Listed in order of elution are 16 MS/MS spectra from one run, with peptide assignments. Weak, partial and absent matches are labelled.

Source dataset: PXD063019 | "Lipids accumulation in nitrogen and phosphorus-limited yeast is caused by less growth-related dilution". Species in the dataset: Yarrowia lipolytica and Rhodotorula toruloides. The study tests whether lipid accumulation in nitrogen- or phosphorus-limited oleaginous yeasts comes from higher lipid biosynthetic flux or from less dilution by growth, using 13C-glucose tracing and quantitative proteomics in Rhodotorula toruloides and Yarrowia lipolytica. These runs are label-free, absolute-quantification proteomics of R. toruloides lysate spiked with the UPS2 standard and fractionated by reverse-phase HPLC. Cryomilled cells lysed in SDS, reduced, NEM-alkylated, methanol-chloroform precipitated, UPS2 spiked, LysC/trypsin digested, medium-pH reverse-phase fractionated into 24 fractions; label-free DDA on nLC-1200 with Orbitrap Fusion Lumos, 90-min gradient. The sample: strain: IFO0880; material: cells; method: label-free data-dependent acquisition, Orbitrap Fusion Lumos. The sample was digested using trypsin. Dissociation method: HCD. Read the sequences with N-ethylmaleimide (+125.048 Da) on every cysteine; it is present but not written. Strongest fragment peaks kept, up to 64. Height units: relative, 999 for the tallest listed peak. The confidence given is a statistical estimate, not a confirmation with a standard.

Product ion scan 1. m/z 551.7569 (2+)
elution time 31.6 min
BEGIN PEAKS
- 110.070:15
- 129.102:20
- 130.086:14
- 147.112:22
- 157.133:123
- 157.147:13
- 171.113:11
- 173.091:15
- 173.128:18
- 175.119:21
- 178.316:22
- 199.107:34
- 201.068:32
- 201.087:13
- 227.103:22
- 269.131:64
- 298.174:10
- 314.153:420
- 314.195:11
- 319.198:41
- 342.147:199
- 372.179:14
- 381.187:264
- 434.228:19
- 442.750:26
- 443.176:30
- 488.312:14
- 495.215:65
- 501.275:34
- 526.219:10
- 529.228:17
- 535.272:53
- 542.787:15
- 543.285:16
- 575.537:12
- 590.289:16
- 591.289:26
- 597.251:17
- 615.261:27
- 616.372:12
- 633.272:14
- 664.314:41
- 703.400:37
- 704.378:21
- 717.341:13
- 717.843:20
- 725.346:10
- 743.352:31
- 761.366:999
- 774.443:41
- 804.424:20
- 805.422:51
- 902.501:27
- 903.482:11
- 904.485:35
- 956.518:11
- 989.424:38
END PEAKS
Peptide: LCPETDTAK
Match probability: 0.99
Alternatives: none in contention
Interpreted peaks: 761.366 y7, 314.153 a2, 381.187 y7²⁺, 342.147 b2, 495.215 y8²⁺, 535.272 y5, 319.198 y3, 664.314 y6, 989.424 y8, 199.107 int. PE-CO, 743.352 y7-H2O, 443.176 int. PETD, 615.261 int. PETDTA, 147.112 y1, 227.103 int. PE, 129.102 y1-H2O, 434.228 y4, 173.091 int. TA, 130.086 y1-NH3, 372.179 y7-H2O²⁺

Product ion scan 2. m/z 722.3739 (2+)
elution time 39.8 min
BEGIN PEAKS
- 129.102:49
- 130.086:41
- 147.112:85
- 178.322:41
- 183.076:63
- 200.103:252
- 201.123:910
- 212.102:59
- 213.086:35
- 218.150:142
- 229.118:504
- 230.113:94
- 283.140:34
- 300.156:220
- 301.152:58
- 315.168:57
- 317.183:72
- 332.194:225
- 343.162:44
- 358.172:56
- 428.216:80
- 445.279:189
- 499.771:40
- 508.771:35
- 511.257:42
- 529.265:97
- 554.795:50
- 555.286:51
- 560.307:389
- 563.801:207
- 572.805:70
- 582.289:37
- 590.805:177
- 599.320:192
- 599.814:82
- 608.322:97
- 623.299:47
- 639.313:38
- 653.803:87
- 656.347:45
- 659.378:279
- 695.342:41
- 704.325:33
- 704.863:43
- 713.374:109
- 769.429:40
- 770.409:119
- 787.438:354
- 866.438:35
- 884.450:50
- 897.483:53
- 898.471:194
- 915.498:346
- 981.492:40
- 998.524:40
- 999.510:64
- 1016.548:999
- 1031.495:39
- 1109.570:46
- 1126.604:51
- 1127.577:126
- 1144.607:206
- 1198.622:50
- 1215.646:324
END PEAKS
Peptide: DIAQTQQVDLNAK
Match probability: 0.99
Alternatives: none in contention
Interpreted peaks: 1016.548 y9, 201.123 a2, 229.118 b2, 560.307 y5, 787.438 y7, 915.498 y8, 1215.646 y11, 659.378 y6, 200.103 int. AQ, 332.194 y3, 300.156 b3, 563.801 y10-H2O²⁺, 1144.607 y10, 898.471 y8-NH3, 599.320 y11-H2O²⁺, 445.279 y4, 218.150 y2, 1127.577 y10-NH3, 770.409 y7-NH3, 713.374 parent-H2O²⁺, 608.322 y11²⁺, 529.265 b5, 230.113 int. QT, 147.112 y1, 599.814 y11-NH3²⁺, 428.216 b4, 572.805 y10²⁺, 999.510 y9-NH3, 212.102 int. QT-H2O, 301.152 int. AQT, 315.168 y3-NH3, 358.172 int. QTQ, 897.483 y8-H2O, 1126.604 y10-H2O, 884.450 b8, 1198.622 y11-NH3, 129.102 y1-H2O, 656.347 y12-NH3²⁺, 343.162 int. QVD, 511.257 b5-H2O, 130.086 y1-NH3, 998.524 y9-H2O, 769.429 y7-H2O, 499.771 y9-H2O²⁺, 639.313 b6-H2O, 866.438 b8-H2O, 508.771 y9²⁺, 283.140 int. AQT-H2O

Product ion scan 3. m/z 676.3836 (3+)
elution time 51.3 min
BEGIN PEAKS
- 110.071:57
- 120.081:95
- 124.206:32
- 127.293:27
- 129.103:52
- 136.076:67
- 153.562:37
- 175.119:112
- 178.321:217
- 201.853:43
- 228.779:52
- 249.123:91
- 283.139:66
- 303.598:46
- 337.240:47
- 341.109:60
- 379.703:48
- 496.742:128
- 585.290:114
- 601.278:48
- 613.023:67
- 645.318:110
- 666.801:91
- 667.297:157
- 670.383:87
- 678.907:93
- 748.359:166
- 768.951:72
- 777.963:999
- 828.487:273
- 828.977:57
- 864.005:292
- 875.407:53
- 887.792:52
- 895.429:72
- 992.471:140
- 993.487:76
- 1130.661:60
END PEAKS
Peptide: ATQATPTPLPPRQPPLSVR
Match probability: 0.90
Alternatives: none in contention
Interpreted peaks: 777.963 y14²⁺, 864.005 y16²⁺, 828.487 y15²⁺, 175.119 y1, 678.907 y12²⁺, 670.383 parent-H2O³⁺, 768.951 y14-H2O²⁺, 283.139 b3-H2O
Likely also present: EDNPFYSWHR (2+, m/z 675.80): 585.290 y4, 748.359 y5, 895.429 y6, 992.471 y7

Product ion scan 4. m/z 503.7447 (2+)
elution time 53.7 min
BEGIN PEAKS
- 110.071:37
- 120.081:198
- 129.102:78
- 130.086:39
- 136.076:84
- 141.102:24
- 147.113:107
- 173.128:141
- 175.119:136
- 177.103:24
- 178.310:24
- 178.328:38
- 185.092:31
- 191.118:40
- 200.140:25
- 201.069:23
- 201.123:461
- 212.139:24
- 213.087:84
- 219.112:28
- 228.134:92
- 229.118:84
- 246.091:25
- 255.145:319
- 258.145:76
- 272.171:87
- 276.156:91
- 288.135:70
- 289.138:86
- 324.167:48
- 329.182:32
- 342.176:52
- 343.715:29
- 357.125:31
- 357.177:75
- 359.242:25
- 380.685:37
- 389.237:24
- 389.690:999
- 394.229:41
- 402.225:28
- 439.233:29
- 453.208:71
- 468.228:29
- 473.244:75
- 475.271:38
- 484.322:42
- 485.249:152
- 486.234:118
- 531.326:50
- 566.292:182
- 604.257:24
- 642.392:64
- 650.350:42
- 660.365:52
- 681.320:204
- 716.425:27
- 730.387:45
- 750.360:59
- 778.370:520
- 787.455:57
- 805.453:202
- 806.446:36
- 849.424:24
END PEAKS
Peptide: DLPDLYDR
Match probability: 0.98
Alternatives: none in contention
Interpreted peaks: 389.690 y6²⁺, 778.370 y6, 201.123 a2, 681.320 y5, 566.292 y4, 175.119 y1, 213.087 int. PD, 229.118 b2, 136.076 immonium Y, 453.208 y3, 380.685 y6-H2O²⁺, 185.092 int. PD-CO, 604.257 int. PDLYD

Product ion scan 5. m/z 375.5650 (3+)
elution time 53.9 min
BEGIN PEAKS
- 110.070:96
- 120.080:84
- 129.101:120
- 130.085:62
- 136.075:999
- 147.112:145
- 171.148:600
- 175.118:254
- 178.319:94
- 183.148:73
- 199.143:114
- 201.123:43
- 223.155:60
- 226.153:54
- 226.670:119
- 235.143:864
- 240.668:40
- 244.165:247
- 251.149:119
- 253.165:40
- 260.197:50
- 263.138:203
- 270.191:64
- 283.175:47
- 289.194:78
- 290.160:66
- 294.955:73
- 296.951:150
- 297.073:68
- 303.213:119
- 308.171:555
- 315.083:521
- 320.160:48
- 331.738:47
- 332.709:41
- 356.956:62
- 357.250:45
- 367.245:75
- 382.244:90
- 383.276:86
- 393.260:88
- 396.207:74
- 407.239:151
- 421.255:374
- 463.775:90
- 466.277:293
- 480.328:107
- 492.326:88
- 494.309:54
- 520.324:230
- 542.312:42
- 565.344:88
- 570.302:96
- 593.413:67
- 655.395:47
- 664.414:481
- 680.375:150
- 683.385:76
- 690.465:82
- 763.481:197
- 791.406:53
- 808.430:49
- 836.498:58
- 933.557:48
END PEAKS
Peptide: VVYVGIHIPK
Match probability: 0.99
Alternatives: none in contention
Interpreted peaks: 136.075 immonium Y, 171.148 a2, 308.171 int. GIH, 664.414 y6, 421.255 int. GIHI, 244.165 y2, 763.481 y7, 407.239 int. VGIH, 147.112 y1, 129.101 y1-H2O, 199.143 b2, 110.070 immonium H, 463.775 y8²⁺, 382.244 y7²⁺, 130.085 y1-NH3, 494.309 y4, 226.153 y2-H2O, 320.160 int. YVG, 357.250 y3, 332.709 y6²⁺

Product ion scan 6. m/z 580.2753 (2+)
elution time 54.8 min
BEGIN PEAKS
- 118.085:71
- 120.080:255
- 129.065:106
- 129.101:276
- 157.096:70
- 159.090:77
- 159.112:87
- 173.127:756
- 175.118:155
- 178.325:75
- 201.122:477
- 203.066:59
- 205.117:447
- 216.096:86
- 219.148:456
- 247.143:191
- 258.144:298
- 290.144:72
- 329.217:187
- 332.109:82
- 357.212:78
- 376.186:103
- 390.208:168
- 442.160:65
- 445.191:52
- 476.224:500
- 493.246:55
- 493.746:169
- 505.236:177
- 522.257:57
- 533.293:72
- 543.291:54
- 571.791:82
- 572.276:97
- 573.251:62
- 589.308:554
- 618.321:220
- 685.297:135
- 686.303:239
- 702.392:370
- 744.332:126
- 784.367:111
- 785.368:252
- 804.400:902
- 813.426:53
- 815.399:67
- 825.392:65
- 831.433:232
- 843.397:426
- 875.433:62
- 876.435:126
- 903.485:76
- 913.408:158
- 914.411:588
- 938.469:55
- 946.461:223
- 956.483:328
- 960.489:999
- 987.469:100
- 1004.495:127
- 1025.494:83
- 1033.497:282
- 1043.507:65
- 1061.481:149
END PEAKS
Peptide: VFEVSMEYR
Match probability: 0.90
Alternatives: none in contention
Interpreted peaks: 219.148 a2, 120.080 immonium F, 247.143 b2, 913.408 y7, 175.118 y1, 685.297 y5, 784.367 y6, 376.186 b3

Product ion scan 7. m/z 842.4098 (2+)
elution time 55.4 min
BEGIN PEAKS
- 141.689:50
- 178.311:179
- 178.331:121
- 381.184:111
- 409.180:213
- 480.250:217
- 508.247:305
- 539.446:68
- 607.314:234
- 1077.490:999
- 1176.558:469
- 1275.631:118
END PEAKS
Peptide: VGDHVVPLYTAECR
Match probability: 0.60
Alternatives: none of these 0.40
Interpreted peaks: 1077.490 y8, 1176.558 y9, 508.247 b5, 607.314 b6, 480.250 a5, 409.180 b4, 1275.631 y10, 381.184 a4

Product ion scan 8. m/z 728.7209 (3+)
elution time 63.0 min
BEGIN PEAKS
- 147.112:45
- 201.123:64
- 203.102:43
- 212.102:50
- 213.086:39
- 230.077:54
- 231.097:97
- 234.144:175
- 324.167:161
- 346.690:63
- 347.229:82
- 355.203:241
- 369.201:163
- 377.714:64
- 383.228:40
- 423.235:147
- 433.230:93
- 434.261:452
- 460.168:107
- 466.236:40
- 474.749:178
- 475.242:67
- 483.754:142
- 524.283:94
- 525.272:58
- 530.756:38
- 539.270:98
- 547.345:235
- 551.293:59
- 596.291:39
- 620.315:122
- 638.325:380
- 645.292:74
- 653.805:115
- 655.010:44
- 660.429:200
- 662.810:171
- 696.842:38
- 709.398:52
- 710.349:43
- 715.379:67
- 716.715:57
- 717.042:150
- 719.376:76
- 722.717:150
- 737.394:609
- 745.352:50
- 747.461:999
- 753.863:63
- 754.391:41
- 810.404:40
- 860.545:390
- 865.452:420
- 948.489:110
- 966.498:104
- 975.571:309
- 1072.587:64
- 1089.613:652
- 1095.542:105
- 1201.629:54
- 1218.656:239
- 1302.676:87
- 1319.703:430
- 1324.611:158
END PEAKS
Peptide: SVHVTNVQTENDISLISLSK
Match probability: 0.99
Alternatives: none in contention
Interpreted peaks: 747.461 y7, 1089.613 y10, 737.394 b7, 434.261 y4, 1319.703 y12, 865.452 b8, 860.545 y8, 638.325 b6, 975.571 y9, 1218.656 y11, 547.345 y5, 660.429 y6, 474.749 b9-H2O²⁺, 234.144 y2, 662.810 b12²⁺, 369.201 b7²⁺, 324.167 b3, 1324.611 b12, 722.717 parent-H2O³⁺, 423.235 b4, 483.754 b9²⁺, 620.315 b6-H2O, 653.805 b12-H2O²⁺, 948.489 b9-H2O, 460.168 int. TEND, 1095.542 b10, 966.498 b9, 539.270 b10-H2O²⁺, 231.097 int. TE, 524.283 b5, 433.230 b8²⁺, 1302.676 y12-NH3, 347.229 y3, 475.242 b9-NH3²⁺, 715.379 y13-H2O²⁺, 1072.587 y10-NH3, 201.123 int. VT, 753.863 b14-H2O²⁺, 230.077 int. ND, 1201.629 y11-NH3, 709.398 a7, 147.112 y1, 710.349 b13-H2O²⁺, 203.102 int. TE-CO, 810.404 b15-H2O²⁺, 213.086 int. TE-H2O, 596.291 b11-H2O²⁺

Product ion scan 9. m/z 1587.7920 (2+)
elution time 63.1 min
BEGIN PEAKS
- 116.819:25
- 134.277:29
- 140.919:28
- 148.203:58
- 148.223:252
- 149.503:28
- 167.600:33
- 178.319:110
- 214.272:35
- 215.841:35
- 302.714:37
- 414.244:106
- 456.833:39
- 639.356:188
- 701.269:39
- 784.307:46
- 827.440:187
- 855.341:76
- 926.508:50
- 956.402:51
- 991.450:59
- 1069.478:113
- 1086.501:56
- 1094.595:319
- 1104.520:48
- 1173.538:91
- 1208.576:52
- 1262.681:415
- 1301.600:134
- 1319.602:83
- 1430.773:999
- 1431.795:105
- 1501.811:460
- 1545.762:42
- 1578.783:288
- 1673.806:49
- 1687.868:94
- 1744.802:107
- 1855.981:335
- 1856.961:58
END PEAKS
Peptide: QGEATSGSTATLSQPAWAPAPAPAVSTPQPAAR
Match probability: 0.90
Alternatives: none in contention
Interpreted peaks: 1430.773 y15, 1501.811 y16, 1262.681 y13, 1855.981 y19, 1094.595 y11, 1578.783 parent-H2O²⁺, 639.356 y6, 827.440 y8, 1301.600 b14-H2O, 1744.802 b18, 414.244 y4, 1687.868 y17, 1173.538 b13-H2O, 1319.602 b14, 991.450 b11, 1086.501 b12-H2O, 926.508 y9, 1673.806 b17, 1104.520 b12, 701.269 b8-NH3

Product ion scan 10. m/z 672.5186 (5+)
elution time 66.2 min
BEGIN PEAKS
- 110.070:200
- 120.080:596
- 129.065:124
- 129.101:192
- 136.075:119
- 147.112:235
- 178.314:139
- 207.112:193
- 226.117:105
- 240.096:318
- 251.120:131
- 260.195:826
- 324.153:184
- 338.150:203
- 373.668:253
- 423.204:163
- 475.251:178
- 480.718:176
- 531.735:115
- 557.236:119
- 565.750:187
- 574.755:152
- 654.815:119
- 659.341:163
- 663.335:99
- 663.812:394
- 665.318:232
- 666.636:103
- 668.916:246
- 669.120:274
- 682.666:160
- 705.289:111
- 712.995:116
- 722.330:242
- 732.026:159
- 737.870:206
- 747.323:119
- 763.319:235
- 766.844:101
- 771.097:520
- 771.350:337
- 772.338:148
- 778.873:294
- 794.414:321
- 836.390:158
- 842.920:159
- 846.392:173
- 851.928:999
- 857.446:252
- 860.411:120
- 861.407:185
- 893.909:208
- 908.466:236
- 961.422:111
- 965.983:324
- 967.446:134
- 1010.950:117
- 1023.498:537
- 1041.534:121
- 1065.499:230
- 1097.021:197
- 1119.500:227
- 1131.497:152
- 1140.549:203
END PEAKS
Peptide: QQQNGHAVDTSFDDLDLNRYPSPTHFDIK
Match probability: 0.90
Alternatives: none in contention
Interpreted peaks: 851.928 y14²⁺, 260.195 y2, 120.080 immonium F, 1023.498 y17²⁺, 965.983 y16²⁺, 794.414 y13²⁺, 240.096 b2-NH3, 669.120 parent-NH3⁵⁺, 373.668 b7-H2O²⁺, 857.446 y7, 668.916 parent-H2O⁵⁺, 908.466 y15²⁺, 147.112 y1, 763.319 b14-H2O²⁺, 737.870 y12²⁺, 338.150 b6-H2O²⁺, 1140.549 y19²⁺, 110.070 immonium H, 1097.021 y18²⁺, 129.101 y1-H2O, 480.718 b9-H2O²⁺, 846.392 b8-NH3, 423.204 b8-H2O²⁺, 659.341 y5, 682.666 y17³⁺, 842.920 y14-H2O²⁺, 574.755 b11-H2O²⁺, 1041.534 y9, 136.075 immonium Y, 747.323 b7-NH3, 531.735 b10-NH3²⁺, 961.422 b9-NH3

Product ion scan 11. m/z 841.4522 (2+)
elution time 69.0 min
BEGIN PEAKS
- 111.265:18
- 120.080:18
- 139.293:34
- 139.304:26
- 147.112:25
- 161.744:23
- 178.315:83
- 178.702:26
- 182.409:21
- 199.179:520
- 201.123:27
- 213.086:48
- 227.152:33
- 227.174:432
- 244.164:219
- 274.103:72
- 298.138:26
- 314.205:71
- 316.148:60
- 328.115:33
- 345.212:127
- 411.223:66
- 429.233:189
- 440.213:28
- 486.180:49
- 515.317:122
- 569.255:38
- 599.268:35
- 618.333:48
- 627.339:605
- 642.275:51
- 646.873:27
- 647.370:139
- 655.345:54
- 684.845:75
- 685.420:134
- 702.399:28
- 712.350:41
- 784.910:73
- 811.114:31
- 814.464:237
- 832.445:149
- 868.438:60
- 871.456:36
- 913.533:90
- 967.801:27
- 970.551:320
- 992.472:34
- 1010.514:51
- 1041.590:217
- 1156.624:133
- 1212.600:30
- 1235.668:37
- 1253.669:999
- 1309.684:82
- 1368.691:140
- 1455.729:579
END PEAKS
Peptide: ILSDPDAGVEGLGLTPK
Match probability: 0.99
Alternatives: none in contention
Interpreted peaks: 1253.669 y13, 627.339 y13²⁺, 1455.729 y15, 199.179 a2, 227.174 b2, 970.551 y10, 814.464 y8, 244.164 y2, 1041.590 y11, 429.233 b4, 832.445 parent-H2O²⁺, 1368.691 y14, 685.420 y7, 1156.624 y12, 345.212 y3, 515.317 y5, 913.533 y9, 684.845 y14²⁺, 784.910 y16²⁺, 314.205 b3, 411.223 b4-H2O, 868.438 b9, 316.148 int. LSD, 213.086 int. DP, 618.333 y13-H2O²⁺, 712.350 b7, 569.255 int. PDAGVE, 1235.668 y13-H2O, 328.115 int. DPD, 440.213 int. PDAGV, 201.123 int. LS, 298.138 int. LSD-H2O, 147.112 y1

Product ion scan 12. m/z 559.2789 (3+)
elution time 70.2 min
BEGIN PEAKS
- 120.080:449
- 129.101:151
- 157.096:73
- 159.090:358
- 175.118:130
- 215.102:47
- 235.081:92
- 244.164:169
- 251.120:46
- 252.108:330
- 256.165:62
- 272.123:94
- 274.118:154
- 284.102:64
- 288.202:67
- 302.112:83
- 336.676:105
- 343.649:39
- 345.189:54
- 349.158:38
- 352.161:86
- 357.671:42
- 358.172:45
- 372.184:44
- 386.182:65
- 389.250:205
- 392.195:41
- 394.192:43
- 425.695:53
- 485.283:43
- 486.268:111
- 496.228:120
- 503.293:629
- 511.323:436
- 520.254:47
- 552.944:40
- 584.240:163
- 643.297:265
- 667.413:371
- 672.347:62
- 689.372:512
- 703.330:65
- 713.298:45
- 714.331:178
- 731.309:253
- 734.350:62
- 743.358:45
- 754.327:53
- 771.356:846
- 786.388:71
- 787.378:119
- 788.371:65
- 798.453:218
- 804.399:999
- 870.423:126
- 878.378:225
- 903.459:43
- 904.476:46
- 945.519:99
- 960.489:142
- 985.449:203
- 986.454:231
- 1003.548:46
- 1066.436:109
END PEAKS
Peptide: SSHSNAFFMGVPGLPK
Match probability: 0.90
Alternatives: none in contention
Interpreted peaks: 120.080 immonium F, 511.323 y5, 667.413 y7, 731.309 b7, 878.378 b8, 798.453 y8, 244.164 y2, 584.240 b6, 129.101 y1-H2O, 1066.436 b10, 945.519 y9, 786.388 y15-NH3²⁺, 256.165 y5²⁺, 713.298 b7-H2O

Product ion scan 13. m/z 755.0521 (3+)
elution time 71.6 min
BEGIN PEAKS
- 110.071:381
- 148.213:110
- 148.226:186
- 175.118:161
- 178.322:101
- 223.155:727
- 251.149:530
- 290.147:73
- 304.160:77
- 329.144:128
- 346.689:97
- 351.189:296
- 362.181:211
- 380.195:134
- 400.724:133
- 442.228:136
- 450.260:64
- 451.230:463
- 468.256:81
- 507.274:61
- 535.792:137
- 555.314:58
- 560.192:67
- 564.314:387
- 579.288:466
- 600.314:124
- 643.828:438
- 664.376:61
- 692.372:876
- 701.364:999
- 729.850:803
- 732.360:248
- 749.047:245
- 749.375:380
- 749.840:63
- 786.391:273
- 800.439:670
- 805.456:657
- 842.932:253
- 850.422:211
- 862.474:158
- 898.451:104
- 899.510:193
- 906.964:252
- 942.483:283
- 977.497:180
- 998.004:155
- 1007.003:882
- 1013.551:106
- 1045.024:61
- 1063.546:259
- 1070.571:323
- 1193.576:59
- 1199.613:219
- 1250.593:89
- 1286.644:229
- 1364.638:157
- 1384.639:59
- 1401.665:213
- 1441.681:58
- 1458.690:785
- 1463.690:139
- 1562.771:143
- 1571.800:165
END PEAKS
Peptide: HIEAQLIGDSEGNVVHLFER
Match probability: 0.99
Alternatives: none in contention
Interpreted peaks: 701.364 y5, 1007.003 y18²⁺, 692.372 b6, 729.850 y13²⁺, 1458.690 y13, 223.155 a2, 800.439 y6, 805.456 b7, 251.149 b2, 579.288 b5, 451.230 b4, 643.828 y11²⁺, 564.314 y4, 110.071 immonium H, 749.375 parent-NH3³⁺, 1070.571 y9, 351.189 y5²⁺, 942.483 y17²⁺, 786.391 y14²⁺, 1063.546 y19²⁺, 842.932 y15²⁺, 906.964 b17²⁺, 732.360 b14²⁺, 749.047 parent-H2O³⁺, 1286.644 y11, 1199.613 y10, 1401.665 y12, 850.422 b16²⁺, 362.181 b3-H2O, 899.510 y7, 977.497 b9, 1571.800 y14, 175.118 y1, 862.474 b8, 1364.638 b13, 998.004 y18-H2O²⁺, 1562.771 b15, 1463.690 b14, 535.792 y9²⁺, 442.228 int. IEAQ, 380.195 b3, 400.724 y6²⁺, 329.144 int. EAQ, 600.314 y10²⁺, 1013.551 y8, 898.451 b17-NH3²⁺, 346.689 b6²⁺, 1250.593 b12, 304.160 y2, 290.147 b5²⁺, 450.260 y7²⁺, 507.274 y8²⁺, 664.376 a6, 1045.024 b19²⁺, 1193.576 b11, 1384.639 y12-NH3, 1441.681 y13-NH3

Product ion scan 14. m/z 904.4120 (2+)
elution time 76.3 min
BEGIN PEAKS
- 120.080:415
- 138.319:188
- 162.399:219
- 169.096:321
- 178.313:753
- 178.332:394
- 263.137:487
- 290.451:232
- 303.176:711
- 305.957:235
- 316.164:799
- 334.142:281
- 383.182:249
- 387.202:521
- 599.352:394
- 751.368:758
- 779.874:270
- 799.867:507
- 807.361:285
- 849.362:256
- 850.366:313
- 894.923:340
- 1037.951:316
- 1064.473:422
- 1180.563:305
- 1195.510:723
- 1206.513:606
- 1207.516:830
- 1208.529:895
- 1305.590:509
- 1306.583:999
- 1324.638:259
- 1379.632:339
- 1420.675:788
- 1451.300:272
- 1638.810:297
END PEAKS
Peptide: DAELAIMQEGMDDTIR
Match probability: 0.90
Alternatives: none in contention
Interpreted peaks: 1195.510 y10, 1064.473 y9, 1379.632 y12, 807.361 y7

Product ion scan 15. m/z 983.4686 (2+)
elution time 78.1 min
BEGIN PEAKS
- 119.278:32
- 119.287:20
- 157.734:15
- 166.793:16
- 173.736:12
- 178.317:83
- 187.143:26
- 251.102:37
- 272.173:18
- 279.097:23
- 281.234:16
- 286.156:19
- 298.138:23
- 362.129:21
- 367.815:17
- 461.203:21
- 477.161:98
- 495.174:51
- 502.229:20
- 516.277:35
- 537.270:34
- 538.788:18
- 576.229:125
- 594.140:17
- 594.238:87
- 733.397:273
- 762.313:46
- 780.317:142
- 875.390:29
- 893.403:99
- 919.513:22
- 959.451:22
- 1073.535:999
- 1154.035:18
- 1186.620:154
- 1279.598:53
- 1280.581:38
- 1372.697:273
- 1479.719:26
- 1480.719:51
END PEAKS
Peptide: DYDTVWIPQDPQGLYR
Match probability: 0.90
Alternatives: none in contention
Interpreted peaks: 1073.535 y9, 733.397 y6, 1372.697 y11, 1186.620 y10, 780.317 b6, 576.229 b5-H2O, 893.403 b7, 477.161 b4-H2O, 594.238 b5, 495.174 b4, 762.313 b6-H2O, 251.102 a2, 537.270 y9²⁺, 875.390 b7-H2O, 279.097 b2, 959.451 y8-NH3, 502.229 int. DTVW, 286.156 int. VW

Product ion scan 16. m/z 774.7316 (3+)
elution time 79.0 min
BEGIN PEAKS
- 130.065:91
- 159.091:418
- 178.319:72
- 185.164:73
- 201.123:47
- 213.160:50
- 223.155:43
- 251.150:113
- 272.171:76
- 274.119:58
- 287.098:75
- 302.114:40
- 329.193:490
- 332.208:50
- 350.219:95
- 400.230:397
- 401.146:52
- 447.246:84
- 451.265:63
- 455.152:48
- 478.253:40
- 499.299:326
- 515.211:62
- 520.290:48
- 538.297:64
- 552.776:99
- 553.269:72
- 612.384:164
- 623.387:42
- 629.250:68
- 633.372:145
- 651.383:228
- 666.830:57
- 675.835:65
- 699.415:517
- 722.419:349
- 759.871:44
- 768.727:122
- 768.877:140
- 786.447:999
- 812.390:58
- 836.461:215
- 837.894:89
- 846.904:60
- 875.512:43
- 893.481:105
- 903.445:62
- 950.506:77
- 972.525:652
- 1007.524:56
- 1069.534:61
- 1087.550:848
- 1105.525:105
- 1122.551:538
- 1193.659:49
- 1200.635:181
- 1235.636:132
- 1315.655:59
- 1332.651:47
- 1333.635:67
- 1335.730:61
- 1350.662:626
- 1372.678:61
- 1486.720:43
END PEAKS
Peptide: HLVTSLANGGGDLDWSSLVAGPR
Match probability: 0.99
Alternatives: none in contention
Interpreted peaks: 786.447 y8, 1087.550 y10, 972.525 y9, 1350.662 b14, 1122.551 b12, 699.415 y7, 329.193 y3, 159.091 immonium W, 400.230 y4, 722.419 b7, 499.299 y5, 651.383 b6, 836.461 b8, 1200.635 y11, 612.384 y6, 633.372 b6-H2O, 768.877 b15²⁺, 1235.636 b13, 768.727 parent-H2O³⁺, 251.150 b2, 1105.525 b12-NH3, 893.481 b9, 552.776 b12-H2O²⁺, 350.219 b3, 447.246 b9²⁺, 950.506 b10, 272.171 y2, 287.098 int. GGGD, 185.164 int. LV-CO, 553.269 b12-NH3²⁺, 1333.635 b14-NH3, 675.835 b14²⁺, 538.297 b5, 451.265 b4, 903.445 b18-H2O²⁺, 1372.678 y13, 1069.534 y10-H2O, 846.904 b17-H2O²⁺, 1315.655 y12, 812.390 b16²⁺, 274.119 int. WS, 666.830 b14-H2O²⁺, 1007.524 b11, 332.208 b3-H2O, 213.160 int. LV, 520.290 b5-H2O, 1332.651 b14-H2O, 201.123 int. VT, 759.871 b15-H2O²⁺, 1486.720 y15, 223.155 a2, 623.387 a6, 302.114 int. DW, 478.253 y9-NH3²⁺